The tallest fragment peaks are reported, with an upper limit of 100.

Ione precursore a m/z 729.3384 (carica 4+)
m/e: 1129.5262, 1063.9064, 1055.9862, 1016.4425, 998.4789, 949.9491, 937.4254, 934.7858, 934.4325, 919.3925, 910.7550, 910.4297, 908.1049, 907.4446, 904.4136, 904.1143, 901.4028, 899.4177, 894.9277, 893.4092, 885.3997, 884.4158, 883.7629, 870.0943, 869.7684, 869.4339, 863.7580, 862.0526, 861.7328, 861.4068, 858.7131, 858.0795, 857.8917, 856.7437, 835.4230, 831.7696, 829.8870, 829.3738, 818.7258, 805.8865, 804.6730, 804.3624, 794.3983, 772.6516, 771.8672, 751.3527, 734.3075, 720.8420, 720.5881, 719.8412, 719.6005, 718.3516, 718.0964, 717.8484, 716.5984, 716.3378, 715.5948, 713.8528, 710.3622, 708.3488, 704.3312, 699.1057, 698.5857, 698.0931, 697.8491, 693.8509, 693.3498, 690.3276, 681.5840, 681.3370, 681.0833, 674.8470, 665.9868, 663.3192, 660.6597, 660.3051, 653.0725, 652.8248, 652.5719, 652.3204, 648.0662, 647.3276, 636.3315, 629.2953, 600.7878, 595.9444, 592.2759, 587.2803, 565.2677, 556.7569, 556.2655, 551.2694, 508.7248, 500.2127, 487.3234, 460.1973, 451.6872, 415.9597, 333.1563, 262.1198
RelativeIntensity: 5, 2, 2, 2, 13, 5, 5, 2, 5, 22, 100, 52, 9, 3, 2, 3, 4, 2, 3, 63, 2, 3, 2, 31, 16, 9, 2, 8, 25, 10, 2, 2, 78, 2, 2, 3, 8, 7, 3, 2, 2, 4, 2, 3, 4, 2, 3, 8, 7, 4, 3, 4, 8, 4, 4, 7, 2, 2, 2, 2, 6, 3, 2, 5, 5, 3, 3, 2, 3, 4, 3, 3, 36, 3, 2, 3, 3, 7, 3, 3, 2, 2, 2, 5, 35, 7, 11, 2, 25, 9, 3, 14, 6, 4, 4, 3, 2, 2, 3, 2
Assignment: NAFERGEDPLAGDQNDHDMDSIAGVLK 90%
PTMs: none
Precursor mass error: +1.6 ppm
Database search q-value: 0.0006
Precursor neutral mass: 2913.324 Da
Stretches of unproven order: N1-A2, E4-E7, Q14-I22, A23-K27
Fragment matches: y5 487.32, y14 2+ 771.87, y15 2+ 829.37, y16 2+ 857.89, y17 2+ 893.41, y17 3+ 595.94, y18 2+ 949.95, y19 2+ 998.48, y19 3+ 665.99, y20 2+ 1055.99, y20 3+ 704.33, y24 3+ 861.41, y25 3+ 910.43, b3 333.16, b7 804.36, b8 919.39, b8 2+ 460.20, b9 1016.44, b9 2+ 508.72, b10 1129.53, b10 2+ 565.27, b11 2+ 600.79, b12 2+ 629.30, y17-H2O 2+ 884.42, b8-NH3 2+ 451.69, b9-NH3 2+ 500.21, b10-H2O 2+ 556.27, b10-NH3 2+ 556.76, b11-NH3 2+ 592.28

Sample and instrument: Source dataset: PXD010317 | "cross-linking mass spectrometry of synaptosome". Organism of origin: Mus musculus. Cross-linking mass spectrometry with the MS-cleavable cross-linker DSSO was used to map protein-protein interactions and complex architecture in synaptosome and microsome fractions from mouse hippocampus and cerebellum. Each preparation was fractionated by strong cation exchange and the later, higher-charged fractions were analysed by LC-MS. Recorded for this sample: run type: fraction series; strain: C57BL/6; material: cerebellum; extract: synaptosome fraction; treatment: DSSO cross-linking; fraction: SCX fraction 17. Enzymatic digestion was performed using trypsin. Fragment spectra were generated by CID and measured on LTQ Orbitrap Elite.